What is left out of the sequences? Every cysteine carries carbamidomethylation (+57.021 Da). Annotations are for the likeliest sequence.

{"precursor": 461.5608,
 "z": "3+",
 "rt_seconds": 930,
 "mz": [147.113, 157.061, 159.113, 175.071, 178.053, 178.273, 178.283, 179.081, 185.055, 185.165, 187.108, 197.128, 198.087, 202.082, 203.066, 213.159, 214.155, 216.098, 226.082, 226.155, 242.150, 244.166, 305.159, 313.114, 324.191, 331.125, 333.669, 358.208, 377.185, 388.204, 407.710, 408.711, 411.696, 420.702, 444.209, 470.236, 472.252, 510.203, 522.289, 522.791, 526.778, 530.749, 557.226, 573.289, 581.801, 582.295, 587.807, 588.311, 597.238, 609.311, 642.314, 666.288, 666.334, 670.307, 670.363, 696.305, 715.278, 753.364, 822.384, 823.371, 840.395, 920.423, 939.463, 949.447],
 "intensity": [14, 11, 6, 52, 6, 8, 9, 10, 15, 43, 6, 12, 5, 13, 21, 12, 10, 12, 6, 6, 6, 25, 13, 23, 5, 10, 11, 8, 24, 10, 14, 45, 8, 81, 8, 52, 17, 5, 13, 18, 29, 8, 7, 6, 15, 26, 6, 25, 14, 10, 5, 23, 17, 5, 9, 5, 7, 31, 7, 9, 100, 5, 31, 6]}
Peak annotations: y1+ 147.113, y2+ 244.166, y3+ 358.208, y4+ 472.252, y5+ 609.311, y5++ 305.159, y6+ 666.334, y6++ 333.669, y7+ 753.364, y7++ 377.185, y8+ 840.395, y8++ 420.702, y9+ 939.463, y9++ 470.236, y10++ 526.778, b2+ 203.066, b3+ 331.125, b4+ 444.209, y2-H2O+ 226.155, y8-H2O+ 822.384, y8-NH3+ 823.371, y8-H2O++ 411.696, y11-H2O++ 581.801, y11-NH3++ 582.295, b2-H2O+ 185.055, b3-H2O+ 313.114, a2+ 175.071, VS-CO internal 159.113, LV-CO internal 185.165, VS internal 187.108, SQ-H2O internal 198.087, LV internal 213.159, QL-CO internal 214.155, SQ internal 216.098, QL internal 242.150
Best hit: DSQLVSSGHNNPK, near certain, 99%
Modified residues: none
Calculated monoisotopic mass: 1381.6586 Da
Explained intensity: 71%
Bonds covered: 11 of 12
Observed mass: 1381.661 Da

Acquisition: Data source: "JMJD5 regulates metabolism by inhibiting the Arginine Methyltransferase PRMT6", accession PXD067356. Organisms in this study: Homo sapiens and Mus musculus. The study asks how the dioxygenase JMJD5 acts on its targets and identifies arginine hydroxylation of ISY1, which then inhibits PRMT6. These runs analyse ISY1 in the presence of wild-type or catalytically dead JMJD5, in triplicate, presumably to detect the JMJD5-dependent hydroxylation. The sample: genotype: JMJD5 wild type. The peptides come from proteins digested with trypsin. Which instrument and fragmentation? Orbitrap Fusion Lumos and HCD.